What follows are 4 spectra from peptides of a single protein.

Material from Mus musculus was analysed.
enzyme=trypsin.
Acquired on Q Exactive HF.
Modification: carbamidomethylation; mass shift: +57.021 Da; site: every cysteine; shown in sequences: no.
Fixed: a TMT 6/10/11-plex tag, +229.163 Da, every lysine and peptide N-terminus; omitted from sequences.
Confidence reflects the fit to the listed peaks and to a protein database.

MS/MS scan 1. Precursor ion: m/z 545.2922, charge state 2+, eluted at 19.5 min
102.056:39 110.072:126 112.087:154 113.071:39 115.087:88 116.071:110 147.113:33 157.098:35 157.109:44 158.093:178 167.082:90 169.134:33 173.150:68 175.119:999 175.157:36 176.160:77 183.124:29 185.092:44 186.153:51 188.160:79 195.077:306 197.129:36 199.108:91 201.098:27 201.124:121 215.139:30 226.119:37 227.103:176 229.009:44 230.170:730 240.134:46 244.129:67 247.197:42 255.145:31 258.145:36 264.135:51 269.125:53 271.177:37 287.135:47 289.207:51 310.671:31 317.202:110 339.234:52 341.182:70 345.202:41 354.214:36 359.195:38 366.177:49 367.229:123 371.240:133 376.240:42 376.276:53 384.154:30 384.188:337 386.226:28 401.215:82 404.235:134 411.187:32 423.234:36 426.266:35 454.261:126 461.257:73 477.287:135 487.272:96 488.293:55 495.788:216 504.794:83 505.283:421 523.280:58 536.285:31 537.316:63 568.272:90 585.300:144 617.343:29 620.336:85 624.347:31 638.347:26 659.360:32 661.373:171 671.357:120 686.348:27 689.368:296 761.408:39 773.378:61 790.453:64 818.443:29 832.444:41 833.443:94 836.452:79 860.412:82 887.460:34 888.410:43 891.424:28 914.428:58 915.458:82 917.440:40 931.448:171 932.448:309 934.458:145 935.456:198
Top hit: SSTPSPER
Estimated confidence: 99%
Assignments: 102.056: imm E, 112.087: imm R-17, 157.109: y1-18, 158.093: y1-17, 175.119: y1, 230.170: tag ion, 287.135: y2-17, 289.207: a1, 317.202: b1, 376.240: a2, 384.188: y3-17, 386.226: b2-18, 401.215: y3, 404.235: b2, 411.187: internal PSPE, 477.287: a3, 487.272: b3-18, 505.283: b3, 536.285: p-18(2+), 568.272: y5-17, 585.300: y5, 661.373: a5, 671.357: b5-18, 686.348: y6, 689.368: b5, 773.378: y7, 915.458: b7

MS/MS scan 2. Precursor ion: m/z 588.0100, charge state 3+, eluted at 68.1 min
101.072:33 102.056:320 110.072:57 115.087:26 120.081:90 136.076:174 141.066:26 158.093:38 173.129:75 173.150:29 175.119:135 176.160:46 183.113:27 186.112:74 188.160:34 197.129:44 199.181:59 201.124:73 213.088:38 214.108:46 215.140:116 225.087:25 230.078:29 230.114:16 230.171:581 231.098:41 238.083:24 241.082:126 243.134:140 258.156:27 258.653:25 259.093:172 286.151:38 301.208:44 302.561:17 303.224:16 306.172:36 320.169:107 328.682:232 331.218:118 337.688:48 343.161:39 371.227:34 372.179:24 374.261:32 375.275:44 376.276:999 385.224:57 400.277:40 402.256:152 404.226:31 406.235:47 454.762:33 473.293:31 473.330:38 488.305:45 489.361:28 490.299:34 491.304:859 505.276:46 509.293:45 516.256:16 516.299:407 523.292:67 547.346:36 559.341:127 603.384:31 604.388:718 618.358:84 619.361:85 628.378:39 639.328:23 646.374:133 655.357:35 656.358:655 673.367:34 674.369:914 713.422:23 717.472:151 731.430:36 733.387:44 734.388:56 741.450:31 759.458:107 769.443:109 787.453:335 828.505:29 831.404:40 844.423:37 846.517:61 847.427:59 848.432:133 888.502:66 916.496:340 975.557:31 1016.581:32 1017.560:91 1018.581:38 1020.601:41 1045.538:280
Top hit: TANASLEEIIDK
Estimated confidence: 99%
Assignments: 102.056: imm E, 173.129: internal SL-28, 183.113: internal SL-18, 201.124: internal SL, 215.140: internal LE-28, 230.171: tag ion, 231.098: internal EE-28, 241.082: internal EE-18, 243.134: internal LE, 259.093: internal EE, 303.224: a1, 331.218: b1, 372.179: internal LEE, 374.261: a2, 376.276: y1, 402.256: b2, 473.293: y2-18, 488.305: a3, 491.304: y2, 516.299: b3, 604.388: y3, 646.374: a5, 656.358: b5-18, 674.369: b5, 717.472: y4, 759.458: a6, 769.443: b6-18, 787.453: b6, 828.505: y5-18, 846.517: y5, 888.502: a7, 916.496: b7, 975.557: y6, 1045.538: b8

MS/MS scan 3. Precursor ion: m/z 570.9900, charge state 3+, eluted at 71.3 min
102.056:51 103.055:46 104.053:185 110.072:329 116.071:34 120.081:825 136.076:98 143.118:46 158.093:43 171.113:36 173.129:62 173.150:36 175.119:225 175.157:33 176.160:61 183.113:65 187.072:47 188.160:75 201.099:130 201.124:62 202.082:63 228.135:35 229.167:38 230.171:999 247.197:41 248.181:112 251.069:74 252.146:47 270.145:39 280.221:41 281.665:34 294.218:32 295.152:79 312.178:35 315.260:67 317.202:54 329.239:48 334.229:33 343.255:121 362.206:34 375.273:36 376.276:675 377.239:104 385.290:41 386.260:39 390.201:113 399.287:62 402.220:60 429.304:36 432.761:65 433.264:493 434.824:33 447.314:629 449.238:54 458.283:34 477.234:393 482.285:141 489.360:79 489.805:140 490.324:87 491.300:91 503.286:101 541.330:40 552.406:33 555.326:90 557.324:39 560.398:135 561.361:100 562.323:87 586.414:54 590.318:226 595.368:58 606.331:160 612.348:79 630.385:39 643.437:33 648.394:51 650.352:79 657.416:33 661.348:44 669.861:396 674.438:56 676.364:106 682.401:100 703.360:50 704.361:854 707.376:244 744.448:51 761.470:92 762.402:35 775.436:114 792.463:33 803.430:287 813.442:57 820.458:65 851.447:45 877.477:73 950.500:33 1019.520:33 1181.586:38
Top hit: SCLNVFSNLAK
Estimated confidence: 90%
Assignments: 120.081: imm F, 230.171: tag ion, 317.202: b1, 376.276: y1, 429.304: y2-18, 447.314: y2, 449.238: a2, 477.234: b2, 560.398: y3, 562.323: a3, 590.318: b3, 657.416: y4-17, 674.438: y4, 676.364: a4, 704.361: b4, 744.448: y5-17, 761.470: y5, 775.436: a5, 803.430: b5, 950.500: b6, 1019.520: b7-18

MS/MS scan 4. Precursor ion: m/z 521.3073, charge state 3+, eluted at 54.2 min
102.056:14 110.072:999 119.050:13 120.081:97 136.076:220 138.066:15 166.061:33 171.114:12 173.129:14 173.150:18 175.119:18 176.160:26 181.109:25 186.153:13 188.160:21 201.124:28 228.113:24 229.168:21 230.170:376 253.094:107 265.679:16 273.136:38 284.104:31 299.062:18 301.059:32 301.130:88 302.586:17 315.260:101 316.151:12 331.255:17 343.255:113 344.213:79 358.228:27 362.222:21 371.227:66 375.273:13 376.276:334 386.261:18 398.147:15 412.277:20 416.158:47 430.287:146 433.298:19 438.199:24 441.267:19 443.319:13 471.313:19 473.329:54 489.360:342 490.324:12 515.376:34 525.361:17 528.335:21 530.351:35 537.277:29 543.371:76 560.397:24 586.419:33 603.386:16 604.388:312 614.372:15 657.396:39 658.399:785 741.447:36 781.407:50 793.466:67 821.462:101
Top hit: ISLDYHDIK
Estimated confidence: 99%
Assignments: 110.072: imm H, 136.076: imm Y, 173.129: internal SL-28, 201.124: internal SL, 230.170: tag ion, 253.094: internal HD, 273.136: internal YH-28, 301.130: internal YH, 315.260: a1, 316.151: internal SLD, 343.255: b1, 362.222: y4-18(2+), 371.227: y4(2+), 376.276: y1, 412.277: b2-18, 416.158: internal DYH, 430.287: b2, 489.360: y2, 515.376: a3, 525.361: b3-18, 537.277: b7(2+), 543.371: b3, 604.388: y3, 658.399: b4, 741.447: y4, 793.466: a5, 821.462: b5

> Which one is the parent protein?
Intermembrane lipid transfer protein VPS13C (Vps13c, Q8BX70).